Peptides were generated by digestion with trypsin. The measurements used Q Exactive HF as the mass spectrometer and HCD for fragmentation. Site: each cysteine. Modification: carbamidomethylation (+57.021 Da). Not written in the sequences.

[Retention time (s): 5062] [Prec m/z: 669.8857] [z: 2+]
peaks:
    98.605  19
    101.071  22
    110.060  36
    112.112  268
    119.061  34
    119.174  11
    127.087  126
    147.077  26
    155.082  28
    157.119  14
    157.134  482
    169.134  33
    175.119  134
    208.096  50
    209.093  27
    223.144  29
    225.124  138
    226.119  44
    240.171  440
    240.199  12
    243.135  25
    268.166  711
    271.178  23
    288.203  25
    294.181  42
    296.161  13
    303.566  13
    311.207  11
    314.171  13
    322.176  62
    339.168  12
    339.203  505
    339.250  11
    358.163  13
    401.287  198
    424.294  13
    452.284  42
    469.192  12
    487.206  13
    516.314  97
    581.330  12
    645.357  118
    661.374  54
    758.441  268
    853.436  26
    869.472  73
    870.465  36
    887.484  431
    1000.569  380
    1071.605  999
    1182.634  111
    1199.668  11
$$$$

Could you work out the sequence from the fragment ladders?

Given a precursor m/z of 669.8857 and a charge of 2+, the neutral mass equals 1337.757 Da.

y ions: C-terminus first, starting mass water plus a proton (19.018):
y1 175.119: +156.101 = R
y2 288.203: +113.084 = L/I
y3 401.287: +113.084 = L/I
y4 516.314: +115.027 = D
y5 645.357: +129.043 = E
y6 758.441: +113.084 = L/I
y7 887.484: +129.043 = E
y8 1000.569: +113.085 = L/I
y9 1071.605: +71.036 = A
y10 1199.668: +128.063 = Q
End of the y ladder to MH+: 139.10 = L/I with the terminal +26.02

From a start of one proton (1.007), the b ions read from the N-terminal end:
b ion 268.166: +267.159 = a gap, left open
b ion 339.203: +71.037 = A
b ion 452.284: +113.081 = L/I
b ion 581.330: +129.046 = E

The peptide matched here is (+26)-IQAIELEDLLR; its mass is calculated as 1337.755 Da. Telling L from I takes more than these masses.

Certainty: fairly confident
Annotated peaks: [(101.071, "Q immonium"), (112.112, "a1"), (175.119, "y1"), (225.124, "IE-H2O internal"), (240.171, "a2"), (243.135, "IE internal"), (268.166, "b2"), (271.178, "y2-NH3"), (288.203, "y2"), (296.161, "AIE-H2O internal"), (311.207, "a3"), (314.171, "AIE internal"), (322.176, "b3-NH3"), (339.203, "b3"), (358.163, "LED internal"), (401.287, "y3"), (424.294, "a4"), (452.284, "b4"), (487.206, "ELED internal"), (516.314, "y4"), (581.330, "b5"), (645.357, "y5"), (661.374, "p-NH3^2"), (758.441, "y6"), (869.472, "y7-H2O"), (870.465, "y7-NH3"), (887.484, "y7"), (1000.569, "y8"), (1071.605, "y9"), (1182.634, "y10-NH3"), (1199.668, "y10")]